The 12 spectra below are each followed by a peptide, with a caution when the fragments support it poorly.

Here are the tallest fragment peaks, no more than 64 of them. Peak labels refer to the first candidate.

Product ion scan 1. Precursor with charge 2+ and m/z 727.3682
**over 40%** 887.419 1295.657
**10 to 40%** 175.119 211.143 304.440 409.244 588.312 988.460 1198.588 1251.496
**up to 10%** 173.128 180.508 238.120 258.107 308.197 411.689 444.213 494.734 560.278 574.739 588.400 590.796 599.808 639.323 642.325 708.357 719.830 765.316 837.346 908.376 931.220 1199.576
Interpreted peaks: 175.119 (y1); 211.143 (int(PL)); 238.120 (b3-H2O); 308.197 (int(PPL)); 409.244 (int(TPPL)); 444.213 (y8^2+); 494.734 (y9^2+); 588.312 (y5); 590.796 (y11-H2O^2+); 599.808 (y11^2+); 639.323 (y12-H2O^2+); 887.419 (y8); 988.460 (y9); 1198.588 (y11); 1295.657 (y12)
Best candidate: GTPPLTPSDSPQTR
Certainty: probable, 90%

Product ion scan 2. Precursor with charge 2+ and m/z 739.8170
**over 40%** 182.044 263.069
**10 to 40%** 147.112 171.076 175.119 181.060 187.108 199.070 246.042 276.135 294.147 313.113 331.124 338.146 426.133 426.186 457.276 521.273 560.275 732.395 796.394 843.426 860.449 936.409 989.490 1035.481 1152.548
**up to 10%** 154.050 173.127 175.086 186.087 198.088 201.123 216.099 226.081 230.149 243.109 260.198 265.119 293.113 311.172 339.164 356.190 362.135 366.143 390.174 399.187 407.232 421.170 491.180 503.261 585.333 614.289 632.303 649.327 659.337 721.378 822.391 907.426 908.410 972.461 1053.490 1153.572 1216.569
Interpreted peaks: 147.112 (y1); 199.070 (b2-CH4SO); 230.149 (y2-CH4SO); 263.069 (b2); 276.135 (y2-H2O); 294.147 (y2); 356.190 (int(QNI)); 362.135 (b3-CH4SO); 390.174 (int(FQN)); 407.232 (y3); 421.170 (int(YEQ)); 426.133 (b3); 457.276 (y4-CH4SO); 503.261 (y4-H2O); 521.273 (y4); 585.333 (y5-CH4SO); 632.303 (y5-NH3); 649.327 (y5); 796.394 (y6); 907.426 (y7-NH3); 1035.481 (y8-H2O); 1053.490 (y8); 1216.569 (y9)
Best candidate: DM(ox)YEQFQNIM(ox)K
Certainty: confident, 99%

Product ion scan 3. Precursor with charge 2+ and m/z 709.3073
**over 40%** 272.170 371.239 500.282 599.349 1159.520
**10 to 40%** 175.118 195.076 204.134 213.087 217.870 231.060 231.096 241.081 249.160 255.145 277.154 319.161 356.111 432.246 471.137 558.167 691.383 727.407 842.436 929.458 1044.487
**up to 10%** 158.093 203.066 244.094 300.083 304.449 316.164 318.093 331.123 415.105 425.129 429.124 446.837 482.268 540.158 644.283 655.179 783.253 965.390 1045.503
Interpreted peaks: 158.093 (y1-NH3); 175.118 (y1); 203.066 (int(DS)); 231.060 (int(DD)); 231.096 (a2); 241.081 (b2-H2O); 244.094 (int(DQ)); 255.145 (y2-NH3); 272.170 (y2); 300.083 (int(DDS-H2O)); 318.093 (int(DDS)); 331.123 (int(SDQ)); 356.111 (b3-H2O); 371.239 (y3); 471.137 (b4-H2O); 482.268 (y4-H2O); 500.282 (y4); 558.167 (b5-H2O); 599.349 (y5); 727.407 (y6); 842.436 (y7); 929.458 (y8); 1044.487 (y9); 1159.520 (y10)
Best candidate: EEDDSDQVEVPR
Certainty: confident, 99%

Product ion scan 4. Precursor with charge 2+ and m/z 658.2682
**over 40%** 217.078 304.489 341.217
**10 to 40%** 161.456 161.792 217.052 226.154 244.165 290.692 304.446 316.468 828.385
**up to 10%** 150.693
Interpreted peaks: 226.154 (y2-H2O); 244.165 (y2); 341.217 (y3); 828.385 (y7)
Best candidate: GGDEEENDEPPK
Certainty: probable, 90%

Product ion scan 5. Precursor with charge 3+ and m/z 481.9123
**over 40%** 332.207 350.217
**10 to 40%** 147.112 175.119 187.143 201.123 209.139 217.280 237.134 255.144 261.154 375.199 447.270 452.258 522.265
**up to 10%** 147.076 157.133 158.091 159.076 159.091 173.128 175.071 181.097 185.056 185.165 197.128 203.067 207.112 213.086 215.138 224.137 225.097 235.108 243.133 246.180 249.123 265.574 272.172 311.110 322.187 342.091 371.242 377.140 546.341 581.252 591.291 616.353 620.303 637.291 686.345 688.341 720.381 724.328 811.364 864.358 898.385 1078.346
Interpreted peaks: 147.076 (int(SS-CO)); 147.112 (y1); 175.071 (int(SS)); 185.056 (int(SD-H2O)); 197.128 (int(PV)); 203.067 (int(SD)); 209.139 (a2); 215.138 (b4-H2O^2+); 224.137 (b4^2+); 237.134 (b2); 261.154 (y2); 332.207 (b3-H2O); 350.217 (b3); 375.199 (y3); 447.270 (b4); 522.265 (y4); 546.341 (b5); 637.291 (y5); 724.328 (y6); 811.364 (y7); 898.385 (y8)
Best candidate: HVIPVSSSDFNNK
Certainty: confident, 99%

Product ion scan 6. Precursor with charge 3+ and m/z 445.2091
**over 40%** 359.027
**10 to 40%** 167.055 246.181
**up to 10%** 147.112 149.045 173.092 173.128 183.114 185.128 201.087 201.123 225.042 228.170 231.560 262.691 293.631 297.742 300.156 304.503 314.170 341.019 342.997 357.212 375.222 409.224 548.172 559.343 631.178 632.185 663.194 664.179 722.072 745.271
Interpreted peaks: 147.112 (y1); 228.170 (y2-H2O); 246.181 (y2)
Best candidate: DDVAPESGDTTVK
Certainty: possible, 60%

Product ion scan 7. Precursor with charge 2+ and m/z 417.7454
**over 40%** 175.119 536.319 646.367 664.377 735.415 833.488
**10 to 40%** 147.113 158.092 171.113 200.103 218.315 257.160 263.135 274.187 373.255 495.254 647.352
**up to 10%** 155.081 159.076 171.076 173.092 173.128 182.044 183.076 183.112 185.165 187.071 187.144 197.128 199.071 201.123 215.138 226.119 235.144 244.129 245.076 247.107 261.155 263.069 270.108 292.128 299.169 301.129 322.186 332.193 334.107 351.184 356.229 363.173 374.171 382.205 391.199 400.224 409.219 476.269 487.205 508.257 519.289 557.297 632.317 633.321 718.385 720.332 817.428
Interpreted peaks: 158.092 (y1-NH3); 171.113 (b2); 175.119 (y1); 200.103 (int(AQ)); 257.160 (y2-NH3); 274.187 (y2); 292.128 (int(QY)); 299.169 (b3); 356.229 (y3-NH3); 373.255 (y3); 391.199 (int(QYV)); 519.289 (y4-NH3); 536.319 (y4); 647.352 (y5-NH3); 664.377 (y5); 718.385 (y6-NH3); 735.415 (y6)
Best candidate: VAQYVVR
Certainty: confident, 99%

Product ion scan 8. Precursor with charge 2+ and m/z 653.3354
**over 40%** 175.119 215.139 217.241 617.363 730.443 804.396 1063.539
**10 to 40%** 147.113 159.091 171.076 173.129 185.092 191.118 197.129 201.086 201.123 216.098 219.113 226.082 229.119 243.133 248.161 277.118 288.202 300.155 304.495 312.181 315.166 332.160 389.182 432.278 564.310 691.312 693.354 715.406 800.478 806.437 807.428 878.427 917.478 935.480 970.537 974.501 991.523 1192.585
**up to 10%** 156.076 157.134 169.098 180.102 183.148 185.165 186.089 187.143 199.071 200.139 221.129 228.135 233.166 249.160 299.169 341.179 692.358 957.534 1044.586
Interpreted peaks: 175.119 (y1); 215.139 (a2); 243.133 (b2); 288.202 (y2); 300.155 (b3); 564.310 (y4); 693.354 (y5); 806.437 (y6); 917.478 (y7-H2O); 935.480 (y7); 1063.539 (y9); 1192.585 (y10)
Best candidate: LEGAEIEEFLR
Certainty: confident, 99%

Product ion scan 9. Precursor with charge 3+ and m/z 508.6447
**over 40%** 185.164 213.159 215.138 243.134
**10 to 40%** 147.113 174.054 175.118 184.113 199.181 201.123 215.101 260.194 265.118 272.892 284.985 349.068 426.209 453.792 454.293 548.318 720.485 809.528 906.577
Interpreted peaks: 147.113 (y1); 185.164 (a2); 213.159 (b2); 215.138 (int(TL)); 243.134 (int(IE)); 260.194 (y2); 453.792 (y8^2+); 548.318 (int(PTLHV)); 809.528 (y7); 906.577 (y8)
Best candidate: VIIEYPTLHVVLK
Certainty: probable, 90%

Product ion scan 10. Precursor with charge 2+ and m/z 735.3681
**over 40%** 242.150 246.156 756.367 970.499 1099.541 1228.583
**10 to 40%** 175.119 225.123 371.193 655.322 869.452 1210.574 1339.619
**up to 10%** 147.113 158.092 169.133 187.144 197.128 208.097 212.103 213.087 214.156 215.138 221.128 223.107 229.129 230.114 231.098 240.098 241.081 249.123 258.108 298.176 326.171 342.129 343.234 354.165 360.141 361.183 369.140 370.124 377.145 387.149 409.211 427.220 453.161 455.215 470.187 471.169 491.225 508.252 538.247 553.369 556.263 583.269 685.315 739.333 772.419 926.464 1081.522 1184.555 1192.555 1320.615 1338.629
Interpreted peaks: 158.092 (y1-NH3); 175.119 (y1); 187.144 (int(TI-CO)); 197.128 (int(TI-H2O)); 213.087 (int(ET-H2O)); 214.156 (a2); 215.138 (int(TI)); 221.128 (int(TF-CO)); 225.123 (b2-NH3); 229.129 (y2-NH3); 230.114 (int(QE-CO)); 231.098 (int(ET)); 240.098 (int(QE-H2O)); 242.150 (b2); 246.156 (y2); 249.123 (int(TF)); 258.108 (int(QE)); 342.129 (int(EET-H2O)); 354.165 (b3-NH3); 360.141 (int(EET)); 361.183 (y3); 369.140 (int(QEE-H2O)); 371.193 (b3); 387.149 (int(QEE)); 491.225 (y4-NH3); 508.252 (y4); 583.269 (b5-H2O); 655.322 (y5); 756.367 (y6); 869.452 (y7); 970.499 (y8); 1081.522 (y9-H2O); 1099.541 (y9); 1210.574 (y10-H2O); 1228.583 (y10); 1338.629 (y11-H2O); 1339.619 (y11-NH3)
Best candidate: LQEETITFFDAR
Certainty: confident, 99%

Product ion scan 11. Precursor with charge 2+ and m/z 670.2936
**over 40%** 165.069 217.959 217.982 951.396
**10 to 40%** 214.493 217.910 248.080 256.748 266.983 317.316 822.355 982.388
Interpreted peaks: 822.355 (y7); 951.396 (y8)
Best candidate: M(ox)QLEEQSSESR
Certainty: possible, 60%

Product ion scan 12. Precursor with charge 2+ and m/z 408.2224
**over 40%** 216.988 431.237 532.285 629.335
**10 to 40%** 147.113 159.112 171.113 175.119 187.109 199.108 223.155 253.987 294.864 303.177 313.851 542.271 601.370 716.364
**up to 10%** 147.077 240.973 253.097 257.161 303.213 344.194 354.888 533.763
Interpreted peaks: 159.112 (a2); 171.113 (int(PT-CO)); 175.119 (y1); 187.109 (b2); 199.108 (int(PT)); 303.177 (y3); 431.237 (y5); 532.285 (y6); 629.335 (y7); 716.364 (y8)
Best candidate: VSPTGAAGR
Certainty: confident, 99%

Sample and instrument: Organism: Homo sapiens. The study tests a T2A self-cleaving peptide and a non-cleavable mutant as matched controls for TurboID proximity labeling, so that the protein of interest is present in both experimental and control setups. It is applied to find interactors of the glucocorticoid receptor and the SARS-CoV-2 nucleocapsid and NSP7 proteins in doxycycline-inducible human cells. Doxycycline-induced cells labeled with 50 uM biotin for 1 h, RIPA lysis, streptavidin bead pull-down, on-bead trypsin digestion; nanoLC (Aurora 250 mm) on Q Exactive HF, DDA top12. Cleavage enzyme: trypsin. Data acquired on Q Exactive HF. Note that fragments of known charge are reported as if singly charged.